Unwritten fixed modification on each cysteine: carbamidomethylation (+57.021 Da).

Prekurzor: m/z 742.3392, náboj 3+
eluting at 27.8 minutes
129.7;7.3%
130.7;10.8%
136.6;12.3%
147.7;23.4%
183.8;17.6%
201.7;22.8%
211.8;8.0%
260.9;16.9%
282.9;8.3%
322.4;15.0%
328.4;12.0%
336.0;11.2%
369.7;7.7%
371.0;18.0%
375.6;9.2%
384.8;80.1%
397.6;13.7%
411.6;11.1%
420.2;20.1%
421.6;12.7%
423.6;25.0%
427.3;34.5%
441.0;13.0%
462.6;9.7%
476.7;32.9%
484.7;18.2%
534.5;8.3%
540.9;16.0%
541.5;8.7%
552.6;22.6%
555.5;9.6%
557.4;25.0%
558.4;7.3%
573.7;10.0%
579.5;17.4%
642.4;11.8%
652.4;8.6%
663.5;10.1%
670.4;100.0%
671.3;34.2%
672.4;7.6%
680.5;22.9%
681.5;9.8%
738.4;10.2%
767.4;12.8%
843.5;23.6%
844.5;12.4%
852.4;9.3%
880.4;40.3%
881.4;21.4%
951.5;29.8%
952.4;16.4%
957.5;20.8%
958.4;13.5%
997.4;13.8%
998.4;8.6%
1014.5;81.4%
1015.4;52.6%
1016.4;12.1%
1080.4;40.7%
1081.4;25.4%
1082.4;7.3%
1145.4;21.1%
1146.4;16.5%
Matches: {"DSGHCLPIAEMGNYQEYLK": 0.99}
Modified residues: only the fixed ones
Chemical formula: C96H145N25O32S2
Calculated monoisotopic mass: 2223.9929 Da
Explained intensity: 57%
Bond coverage: 11 of 18
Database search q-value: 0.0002
Protein match: Integrator complex subunit 6 (IntS6, Q9W485)
Peak labels: 552.6: y4+ | 680.5: y5+ | 843.5: y6+ | 957.5: y7+ | 1014.5: y8+ | 1145.4: y9+ | 573.7: y9++ | 557.4: b5+ | 670.4: b6+ | 336.0: b6++ | 767.4: b7+ | 880.4: b8+ | 441.0: b8++ | 951.5: b9+ | 1080.4: b10+ | 540.9: b10++ | 997.4: y8-NH3+ | 130.7: y2++ or b3++ | 558.4: b5+ 13C | 671.3: b6+ 13C | 681.5: y5+ 13C | 844.5: y6+ 13C | 881.4: b8+ 13C | 952.4: b9+ 13C | 958.4: y7+ 13C | 998.4: y8-NH3+ 13C | 1015.4: y8+ 13C | 1081.4: b10+ 13C | 1146.4: y9+ 13C

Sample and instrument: The study covers Drosophila melanogaster and Homo sapiens. Protease for the digest: trypsin. Measured on Orbitrap Fusion. Fragments were measured at unit resolution, so match them within 0.5 m/z.